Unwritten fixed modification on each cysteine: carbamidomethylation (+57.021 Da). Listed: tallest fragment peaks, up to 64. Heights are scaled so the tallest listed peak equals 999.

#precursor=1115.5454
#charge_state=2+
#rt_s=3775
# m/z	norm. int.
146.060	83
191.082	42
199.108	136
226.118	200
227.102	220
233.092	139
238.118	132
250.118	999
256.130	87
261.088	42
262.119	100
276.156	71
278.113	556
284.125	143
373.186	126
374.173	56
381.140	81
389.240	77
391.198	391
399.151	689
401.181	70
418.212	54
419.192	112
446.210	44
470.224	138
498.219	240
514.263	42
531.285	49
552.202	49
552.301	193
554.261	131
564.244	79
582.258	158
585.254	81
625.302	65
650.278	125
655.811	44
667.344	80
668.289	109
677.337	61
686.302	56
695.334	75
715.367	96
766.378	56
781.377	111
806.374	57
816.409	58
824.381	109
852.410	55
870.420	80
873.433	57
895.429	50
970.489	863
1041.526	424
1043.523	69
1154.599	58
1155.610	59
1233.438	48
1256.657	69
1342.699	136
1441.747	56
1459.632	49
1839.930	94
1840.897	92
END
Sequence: NYIPEGDVSTIAPGTYYLEK (secure, 99%)
PTMs: none | Mass error: -3.5 ppm | Share of listed intensity explained: 72% | Bonds covered: 13 of 19 | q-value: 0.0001 | Measured neutral mass: 2229.076 Da | Order taken from the database: N1-Y2, P4-D7, S9-T10, E19-K20
Interpreted peaks: 199.108 is int PE-CO, 226.118 is int APG, 227.102 is int PE, 238.118 is int PGT-H2O, 250.118 is a2, 256.130 is int PGT, 261.088 is b2-NH3, 276.156 is y2, 278.113 is b2, 284.125 is int PEG, 373.186 is b3-H2O, 374.173 is b3-NH3, 389.240 is y3, 391.198 is b3, 399.151 is int PEGD, 419.192 is int PGTY, 498.219 is int PEGDV, 552.301 is y4, 582.258 is int PGTYY, 585.254 is int PEGDVS, 715.367 is y5, 816.409 is y6, 873.433 is y7, 970.489 is y8, 1041.526 is y9, 1154.599 is y10, 1155.610 is y10 13C, 1342.699 is y12, 1441.747 is y13, 1839.930 is y17

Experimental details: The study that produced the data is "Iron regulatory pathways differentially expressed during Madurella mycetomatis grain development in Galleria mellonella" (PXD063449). The sample analysed here came from Madurella mycetomatis. Sample details: strain: MM55; material: mycelia; treatment: iron limitation; time: 7 days; medium: iron-deplete yeast nitrogen base with glucose and glutamine, pH 6.5; extract: SDS lysate, FASP tryptic digest. The enzyme used for digestion was trypsin. MS2 spectra: HCD, acquired on Q Exactive.